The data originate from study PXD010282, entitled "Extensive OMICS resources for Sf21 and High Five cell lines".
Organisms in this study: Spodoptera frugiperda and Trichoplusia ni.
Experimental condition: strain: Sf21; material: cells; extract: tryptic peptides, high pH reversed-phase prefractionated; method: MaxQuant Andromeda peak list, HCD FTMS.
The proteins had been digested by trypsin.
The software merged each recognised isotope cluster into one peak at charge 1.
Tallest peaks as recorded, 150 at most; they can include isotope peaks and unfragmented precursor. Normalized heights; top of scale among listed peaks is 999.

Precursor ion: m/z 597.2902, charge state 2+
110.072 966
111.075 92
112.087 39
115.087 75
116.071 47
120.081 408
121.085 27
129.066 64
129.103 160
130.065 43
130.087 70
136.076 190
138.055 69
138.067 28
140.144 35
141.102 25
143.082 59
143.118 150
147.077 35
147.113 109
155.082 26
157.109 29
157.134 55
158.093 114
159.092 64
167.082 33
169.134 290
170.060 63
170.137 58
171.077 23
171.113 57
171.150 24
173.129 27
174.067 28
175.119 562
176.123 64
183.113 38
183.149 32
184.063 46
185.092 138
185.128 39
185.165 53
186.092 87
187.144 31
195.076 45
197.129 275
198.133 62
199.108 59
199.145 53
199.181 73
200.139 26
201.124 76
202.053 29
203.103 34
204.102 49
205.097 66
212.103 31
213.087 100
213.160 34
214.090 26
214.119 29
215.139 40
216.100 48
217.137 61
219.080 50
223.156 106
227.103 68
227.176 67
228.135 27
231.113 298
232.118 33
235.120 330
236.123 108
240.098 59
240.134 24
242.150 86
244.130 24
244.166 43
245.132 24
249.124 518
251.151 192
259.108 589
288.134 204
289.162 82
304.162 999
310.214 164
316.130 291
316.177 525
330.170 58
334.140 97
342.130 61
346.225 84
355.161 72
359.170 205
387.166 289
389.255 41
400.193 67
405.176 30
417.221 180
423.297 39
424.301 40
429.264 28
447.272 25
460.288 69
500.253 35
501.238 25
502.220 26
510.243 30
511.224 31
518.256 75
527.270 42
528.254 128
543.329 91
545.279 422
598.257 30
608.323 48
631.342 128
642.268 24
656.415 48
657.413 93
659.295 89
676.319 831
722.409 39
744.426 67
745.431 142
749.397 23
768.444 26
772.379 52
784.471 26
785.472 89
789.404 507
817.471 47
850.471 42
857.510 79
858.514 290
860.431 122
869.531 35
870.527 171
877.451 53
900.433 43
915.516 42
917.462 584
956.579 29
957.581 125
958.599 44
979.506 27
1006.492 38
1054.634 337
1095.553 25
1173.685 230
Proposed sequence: EFGALMQQNR
Assignment confidence: 99%
Other candidates: n/a
Precursor error: -0.0 ppm
Observed mass: 1192.566 Da
Stretches of unproven order: E1-F2
Annotated peaks: 112.087 = Imm-R-NH3, 120.081 = Imm-F, 121.085 = Imm-F 13C, 157.109 = y1-H2O, 158.093 = y1-NH3, 175.119 = y1, 176.123 = y1 13C, 242.150 = int. GAL, 249.124 = a2, 259.108 = b2-H2O, 289.162 = y2, 316.130 = b3-H2O, 334.140 = b3, 387.166 = b4-H2O, 400.193 = y3-NH3, 405.176 = b4, 417.221 = y3, 500.253 = b5-H2O, 518.256 = b5, 527.270 = y4-H2O, 528.254 = y4-NH3, 545.279 = y4, 659.295 = y5-NH3, 676.319 = y5, 772.379 = y6-NH3, 789.404 = y6, 900.433 = y8-NH3, 917.462 = y8